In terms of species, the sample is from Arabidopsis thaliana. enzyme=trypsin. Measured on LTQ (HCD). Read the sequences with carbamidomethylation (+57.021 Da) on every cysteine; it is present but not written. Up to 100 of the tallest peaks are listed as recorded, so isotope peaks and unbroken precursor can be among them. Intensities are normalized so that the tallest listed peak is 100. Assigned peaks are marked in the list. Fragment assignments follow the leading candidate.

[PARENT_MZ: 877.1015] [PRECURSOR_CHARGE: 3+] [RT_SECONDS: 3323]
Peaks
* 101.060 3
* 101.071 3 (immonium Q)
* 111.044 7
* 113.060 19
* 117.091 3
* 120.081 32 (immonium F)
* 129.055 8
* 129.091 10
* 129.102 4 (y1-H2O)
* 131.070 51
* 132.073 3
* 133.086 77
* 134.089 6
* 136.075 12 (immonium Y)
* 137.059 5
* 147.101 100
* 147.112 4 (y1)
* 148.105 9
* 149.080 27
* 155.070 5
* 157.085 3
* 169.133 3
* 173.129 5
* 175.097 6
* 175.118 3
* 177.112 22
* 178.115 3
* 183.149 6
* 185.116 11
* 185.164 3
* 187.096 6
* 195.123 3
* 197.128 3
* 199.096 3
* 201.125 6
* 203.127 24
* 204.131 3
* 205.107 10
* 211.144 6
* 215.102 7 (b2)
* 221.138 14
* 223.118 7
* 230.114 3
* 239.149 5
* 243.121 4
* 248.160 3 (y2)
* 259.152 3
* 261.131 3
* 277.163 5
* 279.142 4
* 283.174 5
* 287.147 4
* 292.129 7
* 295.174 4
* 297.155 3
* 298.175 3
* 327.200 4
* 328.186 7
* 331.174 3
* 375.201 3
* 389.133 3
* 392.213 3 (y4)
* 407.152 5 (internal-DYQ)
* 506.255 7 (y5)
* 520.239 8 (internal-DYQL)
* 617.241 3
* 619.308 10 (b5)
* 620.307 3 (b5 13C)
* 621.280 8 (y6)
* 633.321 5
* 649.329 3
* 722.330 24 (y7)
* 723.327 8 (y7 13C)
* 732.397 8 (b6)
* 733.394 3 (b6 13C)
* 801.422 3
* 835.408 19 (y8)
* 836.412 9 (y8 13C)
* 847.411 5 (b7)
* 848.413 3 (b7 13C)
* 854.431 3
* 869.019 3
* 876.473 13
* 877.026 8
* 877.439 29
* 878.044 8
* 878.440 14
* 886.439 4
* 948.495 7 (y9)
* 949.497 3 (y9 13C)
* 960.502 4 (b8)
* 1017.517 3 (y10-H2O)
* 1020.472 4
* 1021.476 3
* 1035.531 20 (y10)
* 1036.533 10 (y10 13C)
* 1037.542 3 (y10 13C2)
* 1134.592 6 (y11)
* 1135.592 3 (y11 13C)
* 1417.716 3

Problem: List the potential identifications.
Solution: VDYQLIDISEDGFVSLLTDNGSTK
Estimated probability: 0.99
Other contenders: n/a

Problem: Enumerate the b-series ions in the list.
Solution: b2, b5, b6, b7 and b8.

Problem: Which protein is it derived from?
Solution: Eukaryotic translation initiation factor 5A-3 (ELF5A-3, Q9C505), residues 88 to 111.

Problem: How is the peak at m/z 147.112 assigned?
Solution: That peak, m/z 147.112, is y1: the last residue (K), charge 1+.

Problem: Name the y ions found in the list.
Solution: y1, y2, y4, y5, y6, y7, y8, y9, y10 and y11.